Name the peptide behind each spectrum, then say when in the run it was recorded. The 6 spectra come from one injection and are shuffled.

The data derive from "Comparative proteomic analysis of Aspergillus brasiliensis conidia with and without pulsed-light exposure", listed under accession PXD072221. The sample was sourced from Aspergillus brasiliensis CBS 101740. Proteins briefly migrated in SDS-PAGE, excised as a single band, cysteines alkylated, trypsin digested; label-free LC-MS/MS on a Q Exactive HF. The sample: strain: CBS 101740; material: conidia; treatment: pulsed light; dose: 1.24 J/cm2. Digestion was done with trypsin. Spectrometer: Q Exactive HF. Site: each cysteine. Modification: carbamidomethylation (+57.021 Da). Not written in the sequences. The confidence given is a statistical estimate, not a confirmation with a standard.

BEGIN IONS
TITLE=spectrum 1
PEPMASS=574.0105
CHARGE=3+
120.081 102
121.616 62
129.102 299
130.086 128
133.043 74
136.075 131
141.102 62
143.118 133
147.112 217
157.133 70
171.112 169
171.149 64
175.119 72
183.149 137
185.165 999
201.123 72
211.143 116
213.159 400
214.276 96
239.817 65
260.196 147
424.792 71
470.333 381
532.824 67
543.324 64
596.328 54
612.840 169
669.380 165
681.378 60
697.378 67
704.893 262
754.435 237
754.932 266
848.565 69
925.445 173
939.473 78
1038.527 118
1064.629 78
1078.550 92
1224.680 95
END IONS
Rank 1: LVVALCSEHKIPLIK
Confidence in the match: confident
Assignments: 147.112: y1 | 260.196: y2 | 470.333: y4 | 848.565: y7 | 424.792: y7^2 | 1064.629: y9 | 532.824: y9^2 | 1224.680: y10 | 612.840: y10^2 | 669.380: y11^2 | 704.893: y12^2 | 754.435: y13^2 | 213.159: b2 | 129.102: y1-18 | 130.086: y1-17 | 185.165: a2 | 143.118: internal VA-28 | 171.112: internal VA | 183.149: internal IP-28 | 211.143: internal IP | 133.043: imm. C(cam) | 754.932: y13^2 iso1
Eluted at 45.9 min

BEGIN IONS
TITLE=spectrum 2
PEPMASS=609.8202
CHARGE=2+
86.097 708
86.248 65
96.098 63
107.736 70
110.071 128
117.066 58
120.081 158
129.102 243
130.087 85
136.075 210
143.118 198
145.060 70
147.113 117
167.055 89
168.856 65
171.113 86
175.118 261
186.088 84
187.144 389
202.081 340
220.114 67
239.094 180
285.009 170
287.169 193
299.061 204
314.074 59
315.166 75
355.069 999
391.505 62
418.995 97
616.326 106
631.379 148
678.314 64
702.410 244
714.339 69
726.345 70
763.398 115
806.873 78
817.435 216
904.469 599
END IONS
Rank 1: SGGLSDATEILR
Confidence in the match: confident
Assignments: 175.118: y1 | 631.379: y5 | 702.410: y6 | 817.435: y7 | 904.469: y8 | 145.060: b2 | 202.081: b3 | 315.166: b4 | 117.066: a2 | 287.169: a4 | 86.097: imm. L/I
Eluted at 51.3 min

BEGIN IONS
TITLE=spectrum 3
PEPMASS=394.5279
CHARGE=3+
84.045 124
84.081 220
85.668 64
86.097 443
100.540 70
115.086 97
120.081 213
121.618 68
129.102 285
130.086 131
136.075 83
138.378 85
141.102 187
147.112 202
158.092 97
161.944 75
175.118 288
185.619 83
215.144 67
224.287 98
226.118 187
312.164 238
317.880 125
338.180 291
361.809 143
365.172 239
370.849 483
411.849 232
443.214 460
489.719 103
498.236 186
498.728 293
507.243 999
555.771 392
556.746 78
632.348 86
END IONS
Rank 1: APQFDREYR
Confidence in the match: confident
Assignments: 175.118: y1 | 338.180: y2 | 312.164: y4^2 | 443.214: y6^2 | 507.243: y7^2 | 555.771: y8^2 | 370.849: y8^3 | 158.092: y1-17 | 498.236: y7-18^2 | 498.728: y7-17^2 | 141.102: a2 | 226.118: internal PQ | 84.045: imm. E-18 | 120.081: imm. F | 136.075: imm. Y
Eluted at 16.2 min

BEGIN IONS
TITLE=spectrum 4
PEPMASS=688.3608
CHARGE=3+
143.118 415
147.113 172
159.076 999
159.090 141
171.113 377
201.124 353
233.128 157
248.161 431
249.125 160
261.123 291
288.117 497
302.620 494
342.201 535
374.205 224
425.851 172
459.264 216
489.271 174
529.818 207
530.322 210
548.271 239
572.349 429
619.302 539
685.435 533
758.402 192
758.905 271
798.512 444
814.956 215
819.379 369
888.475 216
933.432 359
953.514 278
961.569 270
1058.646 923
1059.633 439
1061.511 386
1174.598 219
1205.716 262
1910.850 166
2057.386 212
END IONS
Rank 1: SAEFLLDLLKNAEANADTK
Confidence in the match: confident
Assignments: 147.113: y1 | 248.161: y2 | 619.302: y6 | 819.379: y8 | 933.432: y9 | 1061.511: y10 | 1174.598: y11 | 814.956: y15^2 | 888.475: y16^2 | 159.076: b2 | 288.117: b3 | 548.271: b5 | 758.402: b14^2 | 342.201: internal LLD | 489.271: internal FLLD | 758.905: b14^2 iso1
Eluted at 82.9 min

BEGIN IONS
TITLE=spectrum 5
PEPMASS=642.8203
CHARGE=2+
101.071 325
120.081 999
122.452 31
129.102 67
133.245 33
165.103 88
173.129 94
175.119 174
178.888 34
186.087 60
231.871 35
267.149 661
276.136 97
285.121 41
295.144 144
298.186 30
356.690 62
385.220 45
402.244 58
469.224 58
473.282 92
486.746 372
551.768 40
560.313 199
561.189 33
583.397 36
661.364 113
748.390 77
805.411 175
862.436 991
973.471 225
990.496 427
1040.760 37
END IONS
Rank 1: FFQGGSTSANLR
Confidence in the match: confident
Assignments: 175.119: y1 | 402.244: y3 | 473.282: y4 | 560.313: y5 | 661.364: y6 | 748.390: y7 | 805.411: y8 | 862.436: y9 | 990.496: y10 | 295.144: b2 | 385.220: y3-17 | 973.471: y10-17 | 486.746: y10-18^2 | 267.149: a2 | 186.087: internal QG | 276.136: internal FQ | 101.071: imm. Q | 120.081: imm. F
Eluted at 31.3 min

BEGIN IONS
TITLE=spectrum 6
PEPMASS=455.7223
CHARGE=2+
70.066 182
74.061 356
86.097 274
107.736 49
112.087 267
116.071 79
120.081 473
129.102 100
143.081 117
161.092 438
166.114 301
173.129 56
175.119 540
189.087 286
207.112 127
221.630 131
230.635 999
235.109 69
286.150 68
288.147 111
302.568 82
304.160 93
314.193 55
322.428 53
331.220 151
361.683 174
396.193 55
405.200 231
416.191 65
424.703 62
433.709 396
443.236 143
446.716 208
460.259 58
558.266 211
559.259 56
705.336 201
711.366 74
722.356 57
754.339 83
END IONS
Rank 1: TSFDERR
Confidence in the match: confident
Assignments: 175.119: y1 | 331.220: y2 | 460.259: y3 | 288.147: y4^2 | 722.356: y5 | 361.683: y5^2 | 405.200: y6^2 | 189.087: b2 | 314.193: y2-17 | 443.236: y3-17 | 558.266: y4-17 | 705.336: y5-17 | 396.193: y6-18^2 | 74.061: a1 | 161.092: a2 | 446.716: precursor-18^2 | 207.112: internal SF-28 | 235.109: internal SF | 286.150: internal ER | 112.087: imm. R-17 | 120.081: imm. F
Eluted at 5.7 min